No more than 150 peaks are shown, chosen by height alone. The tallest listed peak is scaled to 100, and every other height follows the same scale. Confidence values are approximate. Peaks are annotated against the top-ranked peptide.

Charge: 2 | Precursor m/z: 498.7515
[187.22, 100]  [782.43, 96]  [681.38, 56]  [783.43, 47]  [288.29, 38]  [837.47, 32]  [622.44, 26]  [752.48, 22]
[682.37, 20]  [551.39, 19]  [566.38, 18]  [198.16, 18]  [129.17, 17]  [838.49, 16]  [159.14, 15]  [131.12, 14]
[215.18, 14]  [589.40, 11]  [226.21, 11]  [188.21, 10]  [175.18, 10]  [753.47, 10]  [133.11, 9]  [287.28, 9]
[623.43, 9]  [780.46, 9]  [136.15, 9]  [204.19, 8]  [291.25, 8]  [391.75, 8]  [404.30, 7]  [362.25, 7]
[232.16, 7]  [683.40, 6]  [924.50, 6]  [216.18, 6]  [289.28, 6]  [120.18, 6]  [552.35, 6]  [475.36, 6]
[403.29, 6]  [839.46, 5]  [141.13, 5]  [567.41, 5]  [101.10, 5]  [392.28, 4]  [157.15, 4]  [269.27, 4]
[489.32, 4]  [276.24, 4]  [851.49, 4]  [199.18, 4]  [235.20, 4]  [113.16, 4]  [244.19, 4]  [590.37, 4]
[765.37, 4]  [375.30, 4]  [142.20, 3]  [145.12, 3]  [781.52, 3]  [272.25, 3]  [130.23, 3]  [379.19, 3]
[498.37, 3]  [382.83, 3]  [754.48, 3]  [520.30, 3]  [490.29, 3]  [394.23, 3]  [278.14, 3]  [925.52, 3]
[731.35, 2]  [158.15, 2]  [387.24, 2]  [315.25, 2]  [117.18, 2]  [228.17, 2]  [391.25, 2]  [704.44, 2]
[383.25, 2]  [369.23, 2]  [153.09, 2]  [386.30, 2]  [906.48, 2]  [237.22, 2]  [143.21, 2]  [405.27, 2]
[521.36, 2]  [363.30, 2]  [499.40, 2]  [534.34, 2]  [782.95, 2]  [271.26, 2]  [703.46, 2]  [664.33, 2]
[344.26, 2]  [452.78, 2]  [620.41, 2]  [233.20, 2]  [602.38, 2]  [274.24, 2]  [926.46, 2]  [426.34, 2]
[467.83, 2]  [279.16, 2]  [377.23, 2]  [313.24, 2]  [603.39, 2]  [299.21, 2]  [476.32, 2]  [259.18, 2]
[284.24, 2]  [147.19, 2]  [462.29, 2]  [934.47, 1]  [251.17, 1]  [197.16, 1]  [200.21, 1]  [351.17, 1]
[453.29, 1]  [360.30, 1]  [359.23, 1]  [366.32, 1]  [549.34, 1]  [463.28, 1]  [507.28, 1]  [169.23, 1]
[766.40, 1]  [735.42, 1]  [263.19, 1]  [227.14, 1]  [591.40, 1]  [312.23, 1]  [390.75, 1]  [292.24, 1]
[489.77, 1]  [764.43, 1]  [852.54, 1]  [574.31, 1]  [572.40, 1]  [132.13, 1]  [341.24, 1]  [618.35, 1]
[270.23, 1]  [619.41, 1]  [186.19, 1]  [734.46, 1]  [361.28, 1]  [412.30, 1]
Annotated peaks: F immonium 120.18, y1-H2O 157.15, y1 175.18, a2 187.22, b2-NH3 198.16, b2 215.18, y2 276.24, b3 375.30, y3-NH3 387.24, y3 404.30, y3 isotope 405.27, y4 551.39, y4 isotope 552.35, y5 622.44, y5 isotope 623.43, b6-NH3 704.44, y6-NH3 765.37, y6-NH3 isotope 766.40, y6 782.43
Candidate: TIC[+57.0215]AFQTR - secure, 99%
Chemical formula: C42H69N13O13S; Precursor mass error: +2.6 ppm; Matched intensity: 34%; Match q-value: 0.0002; Protein match: Sulfate adenylyltransferase (sat, A9A541); Residues: 184-191; Protein's organism: Nitrosopumilus maritimus; Residues whose order the peaks leave open: T1-I2

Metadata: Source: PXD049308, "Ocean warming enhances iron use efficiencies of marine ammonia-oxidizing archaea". The sample is from Nitrosopumilus maritimus SCM1. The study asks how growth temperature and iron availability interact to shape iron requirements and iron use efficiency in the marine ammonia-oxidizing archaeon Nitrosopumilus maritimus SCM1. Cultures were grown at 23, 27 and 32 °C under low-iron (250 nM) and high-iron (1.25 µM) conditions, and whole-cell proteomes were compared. Sample conditions: strain: SCM1; material: whole cells; medium: trace metal clean medium with 1 mM ammonia. Proteins were proteolysed with trypsin. The peptides were measured on Orbitrap Fusion. The fragment scans are low resolution (about ±0.5 m/z).